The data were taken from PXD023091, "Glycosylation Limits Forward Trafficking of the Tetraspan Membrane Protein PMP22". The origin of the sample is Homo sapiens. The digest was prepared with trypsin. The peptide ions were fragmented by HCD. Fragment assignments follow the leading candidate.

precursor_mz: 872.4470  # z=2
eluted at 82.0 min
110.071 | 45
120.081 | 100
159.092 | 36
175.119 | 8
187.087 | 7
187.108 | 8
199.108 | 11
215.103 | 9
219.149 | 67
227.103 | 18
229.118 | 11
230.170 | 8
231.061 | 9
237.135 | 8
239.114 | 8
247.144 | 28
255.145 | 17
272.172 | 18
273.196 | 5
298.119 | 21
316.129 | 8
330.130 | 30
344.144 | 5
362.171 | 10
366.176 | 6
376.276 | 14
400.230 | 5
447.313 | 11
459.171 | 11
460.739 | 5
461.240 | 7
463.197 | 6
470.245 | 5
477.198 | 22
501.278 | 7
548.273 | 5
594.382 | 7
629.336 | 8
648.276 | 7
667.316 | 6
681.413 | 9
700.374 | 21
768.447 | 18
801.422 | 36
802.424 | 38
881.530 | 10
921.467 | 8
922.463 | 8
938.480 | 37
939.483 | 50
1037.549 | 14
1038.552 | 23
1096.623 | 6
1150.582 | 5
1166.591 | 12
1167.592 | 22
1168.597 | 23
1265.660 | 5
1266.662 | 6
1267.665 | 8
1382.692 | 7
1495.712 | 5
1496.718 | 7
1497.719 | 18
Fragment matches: 376.276 [y1 +K[TMT6plex]]; 447.313 [y2 +A]; 594.382 [y3 +F]; 681.413 [y4 +S]; 768.447 [y5 +S]; 881.530 [y6 +L]; 1096.623 [y8 +SQ]; 316.129 [b2 +[Acetyl]-SW]; 463.197 [b3 +F]; 648.276 [b5 +NA]; 298.119 [b2-H2O]; 120.081 [F immonium]; 159.092 [W immonium]; 230.170 [whole tag]
What it could be:
1. [Acetyl]-SWFNASQLSSFAK[TMT6plex] (prob. 0.99)
Modified residues: acetylation on the N-terminus and a TMT 6/10/11-plex tag on K13; Calculated mass: 1742.8831 Da; Mass error: -2.1 ppm; Share of listed intensity explained: 26%; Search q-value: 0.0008; From protein: TATA element modulatory factor (TMF1, P82094); Position in protein: 2-14